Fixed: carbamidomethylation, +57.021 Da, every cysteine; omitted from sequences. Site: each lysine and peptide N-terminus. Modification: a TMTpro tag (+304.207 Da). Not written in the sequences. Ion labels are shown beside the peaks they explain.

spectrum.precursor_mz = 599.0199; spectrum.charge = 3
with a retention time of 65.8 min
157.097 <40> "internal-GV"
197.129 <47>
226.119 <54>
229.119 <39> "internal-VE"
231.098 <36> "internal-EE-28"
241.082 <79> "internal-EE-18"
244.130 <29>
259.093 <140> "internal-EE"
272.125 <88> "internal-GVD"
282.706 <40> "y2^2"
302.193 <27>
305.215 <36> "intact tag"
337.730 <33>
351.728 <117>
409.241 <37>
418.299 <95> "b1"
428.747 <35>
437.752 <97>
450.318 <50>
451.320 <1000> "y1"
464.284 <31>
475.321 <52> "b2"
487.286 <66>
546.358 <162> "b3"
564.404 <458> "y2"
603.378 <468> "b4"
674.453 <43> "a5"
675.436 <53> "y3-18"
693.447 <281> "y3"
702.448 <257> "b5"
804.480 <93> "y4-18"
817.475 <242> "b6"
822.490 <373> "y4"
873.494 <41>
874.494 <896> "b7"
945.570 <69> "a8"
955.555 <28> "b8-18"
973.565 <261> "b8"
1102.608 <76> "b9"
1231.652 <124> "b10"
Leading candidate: LGAGVDGVEEIK (near certain)
Modified residues: only the fixed ones
Theoretical neutral mass: 1794.0384 Da
Precursor mass error: -0.3 ppm
Share of listed intensity explained: 89%
Precursor neutral mass: 1794.038 Da

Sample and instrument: The sample was obtained from Mus musculus. Recorded for this sample: extract: streptavidin-enriched biotinylated proteins; fraction: fraction 4. The digestion used trypsin. Peptides were fragmented with HCD.